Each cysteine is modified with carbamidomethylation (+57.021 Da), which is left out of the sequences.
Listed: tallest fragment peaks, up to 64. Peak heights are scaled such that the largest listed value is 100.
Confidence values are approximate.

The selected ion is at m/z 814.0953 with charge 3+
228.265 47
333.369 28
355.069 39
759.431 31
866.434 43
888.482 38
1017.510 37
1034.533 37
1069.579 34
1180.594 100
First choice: ENTLHSIAPALIYEEEDLVKR
Probability correct: 90%
Modifications: none | Theoretical neutral mass: 2439.2646 Da | Precursor error: -0.2 ppm | Backbone bonds with an ion: 6 of 20 | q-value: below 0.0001 | Species: Caulobacter vibrioides | Neutral mass: 2439.264 Da | Residues whose order the peaks leave open: E1-A8, P9-A10, E16-R21
Annotation:
* 759.431 = y6
* 888.482 = y7
* 1017.510 = y8
* 1180.594 = y9
* 866.434 = b8
* 1034.533 = b10

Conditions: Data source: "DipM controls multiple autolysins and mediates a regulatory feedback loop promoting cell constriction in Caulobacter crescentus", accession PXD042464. Sample origin: Caulobacter vibrioides. Experimental condition: strain: NA1000 derivative; material: cells; extract: anti-FLAG co-immunoprecipitation after formaldehyde crosslinking. Digestion of the proteins employed trypsin. Mass spectrometer: Q Exactive Plus. Fragmentation method: HCD.